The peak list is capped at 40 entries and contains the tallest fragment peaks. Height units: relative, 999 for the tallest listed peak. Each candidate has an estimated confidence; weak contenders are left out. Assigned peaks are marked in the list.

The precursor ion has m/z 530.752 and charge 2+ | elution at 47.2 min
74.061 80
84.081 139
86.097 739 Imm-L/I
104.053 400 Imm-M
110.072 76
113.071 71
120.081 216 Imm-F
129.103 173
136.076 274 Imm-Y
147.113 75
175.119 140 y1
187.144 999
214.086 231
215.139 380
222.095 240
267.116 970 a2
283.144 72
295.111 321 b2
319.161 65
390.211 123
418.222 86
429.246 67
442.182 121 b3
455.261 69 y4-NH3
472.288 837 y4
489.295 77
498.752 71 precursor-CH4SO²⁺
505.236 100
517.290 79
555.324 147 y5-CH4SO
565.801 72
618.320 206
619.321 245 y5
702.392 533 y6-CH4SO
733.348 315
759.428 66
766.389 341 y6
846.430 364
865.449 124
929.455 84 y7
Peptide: MYFM[Oxidation]PLSR
Confidence in the match: 0.70
Other contenders: MYFM[Oxidation]PISR, probability 0.25
Mass alone cannot separate the I and L versions.

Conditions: The sample material stems from Maribacter sp. MAR_2009_72. The study asks how particle-associated Maribacter strains degrade laminarin without a canonical polysaccharide utilization locus. Maribacter sp. MAR_2009_72 was grown on limiting casamino acids alone or with added laminarin, glucose or galactose, in triplicate cultures, and whole-cell proteomes were compared. Conditions of this sample: strain: MAR_2009_72 (DSM 29384); material: cells; medium: HaHa_100V with 0.3 g/L casamino acids; treatment: galactose; dose: 2 g/L; time: harvest at OD600 0.25. Enzymatic digestion was performed using trypsin. Fragmentation was carried out by HCD, with Q Exactive HF as the instrument.